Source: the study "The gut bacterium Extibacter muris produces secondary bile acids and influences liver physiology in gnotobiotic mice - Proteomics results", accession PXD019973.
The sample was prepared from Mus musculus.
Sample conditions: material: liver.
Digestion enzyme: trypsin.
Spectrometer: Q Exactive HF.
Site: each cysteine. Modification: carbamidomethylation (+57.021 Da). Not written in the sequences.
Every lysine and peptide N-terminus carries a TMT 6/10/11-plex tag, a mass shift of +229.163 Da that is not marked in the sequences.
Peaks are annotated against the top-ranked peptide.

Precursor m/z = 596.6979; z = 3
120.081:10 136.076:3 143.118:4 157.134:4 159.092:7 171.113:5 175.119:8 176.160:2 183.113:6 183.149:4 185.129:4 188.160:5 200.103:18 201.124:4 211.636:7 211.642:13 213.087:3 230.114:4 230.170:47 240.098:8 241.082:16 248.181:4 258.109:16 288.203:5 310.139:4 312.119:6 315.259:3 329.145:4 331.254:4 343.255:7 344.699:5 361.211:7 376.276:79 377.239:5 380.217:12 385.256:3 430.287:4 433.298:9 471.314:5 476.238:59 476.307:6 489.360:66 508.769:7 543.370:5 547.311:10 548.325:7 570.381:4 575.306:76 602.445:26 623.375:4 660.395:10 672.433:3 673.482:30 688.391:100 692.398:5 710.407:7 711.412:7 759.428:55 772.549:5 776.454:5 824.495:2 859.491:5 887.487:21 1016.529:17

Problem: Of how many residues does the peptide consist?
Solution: Number of residues: 12.

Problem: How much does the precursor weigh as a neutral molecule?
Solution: Multiplying (m/z − 1.00728) by 3 gives a neutral mass of 1787.072 Da.

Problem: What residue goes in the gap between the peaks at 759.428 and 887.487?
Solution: The match is glutamine (Q): gap 128.059, residue mass 128.059.

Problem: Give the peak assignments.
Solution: 376.276 (y1), 489.360 (y2), 602.445 (y3), 673.482 (y4), 772.549 (y5), 361.211 (b1), 476.238 (b2), 575.306 (b3), 688.391 (b4), 759.428 (b5), 887.487 (b6), 1016.529 (b7), 547.311 (a3), 660.395 (a4), 859.491 (a6), 143.118 (int. VA-CO), 157.134 (int. LA-CO), 171.113 (int. VA), 185.129 (int. LA), 200.103 (int. AQ), 230.114 (int. QE-CO), 240.098 (int. QE-H2O), 258.109 (int. QE), 329.145 (int. AQE), 230.170 (whole tag)

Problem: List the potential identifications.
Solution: MDVLAQEVALLK
Match confidence: confident
Also possible: -

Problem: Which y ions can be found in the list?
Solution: y1, y2, y3, y4 and y5.

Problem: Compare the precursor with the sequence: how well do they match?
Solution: Theoretical m/z = 596.6950, thus error = +4.8 ppm.

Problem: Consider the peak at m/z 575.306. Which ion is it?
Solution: m/z: 575.306 | Ion: b3 | Description: the first 3 residues (MDV), charge 1+